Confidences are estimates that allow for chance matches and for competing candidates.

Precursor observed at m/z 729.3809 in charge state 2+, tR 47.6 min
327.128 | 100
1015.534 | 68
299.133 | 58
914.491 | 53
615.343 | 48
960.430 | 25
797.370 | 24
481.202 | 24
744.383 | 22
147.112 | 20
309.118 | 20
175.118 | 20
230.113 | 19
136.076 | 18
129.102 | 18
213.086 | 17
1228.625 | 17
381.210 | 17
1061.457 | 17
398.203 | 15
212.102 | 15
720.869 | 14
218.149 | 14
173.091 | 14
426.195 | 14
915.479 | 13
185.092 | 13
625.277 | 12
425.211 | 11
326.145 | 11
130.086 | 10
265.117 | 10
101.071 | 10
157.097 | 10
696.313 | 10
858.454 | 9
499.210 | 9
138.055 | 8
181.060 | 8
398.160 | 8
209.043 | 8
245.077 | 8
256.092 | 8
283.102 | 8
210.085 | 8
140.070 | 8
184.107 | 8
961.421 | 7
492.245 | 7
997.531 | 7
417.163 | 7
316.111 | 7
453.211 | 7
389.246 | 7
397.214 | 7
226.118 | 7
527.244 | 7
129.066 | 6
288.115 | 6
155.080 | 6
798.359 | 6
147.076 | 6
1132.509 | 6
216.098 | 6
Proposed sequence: QTNVTGLEPETLR (very strong, 99%)
Modified residues: none; Theoretical neutral mass: 1456.7522 Da; Precursor mass error: -3.4 ppm; Share of listed intensity explained: 44%; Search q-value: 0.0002; Protein: Acetoacetate metabolism regulatory protein AtoC (atoC, A0A0K2GCK2); Protein positions: 338-350; Protein's organism: Nitrospira moscoviensis; Observed mass: 1456.747 Da
Interpreted peaks:
101.071,a_1
175.118,y_1
212.102,b_2-H2O
213.086,b_2-NH3
216.098,int. TN
230.113,b_2
326.145,b_3-H2O
327.128,b_3-NH3
389.246,y_3
425.211,b_4-H2O
426.195,b_4-NH3
527.244,b_5-NH3
615.343,y_5
720.869,prec-NH3++
744.383,y_6
914.491,y_8
997.531,y_9-H2O
1015.534,y_9

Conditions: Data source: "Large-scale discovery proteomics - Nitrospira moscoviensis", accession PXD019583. The sample was taken from Nitrospira moscoviensis. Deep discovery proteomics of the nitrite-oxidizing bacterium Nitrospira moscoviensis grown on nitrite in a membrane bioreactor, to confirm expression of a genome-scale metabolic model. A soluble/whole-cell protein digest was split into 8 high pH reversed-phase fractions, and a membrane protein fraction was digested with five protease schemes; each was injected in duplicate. Conditions of this sample: run type: fraction series; strain: M-1; genome: NZ_CP011801.1; material: cells; medium: NOB mineral salts medium with nitrite; setting: membrane bioreactor, steady state; extract: soluble protein fraction, high pH reversed-phase fractionated; fraction: high pH fraction 2. The protein sample was treated with trypsin for digestion. Recorded on Q Exactive.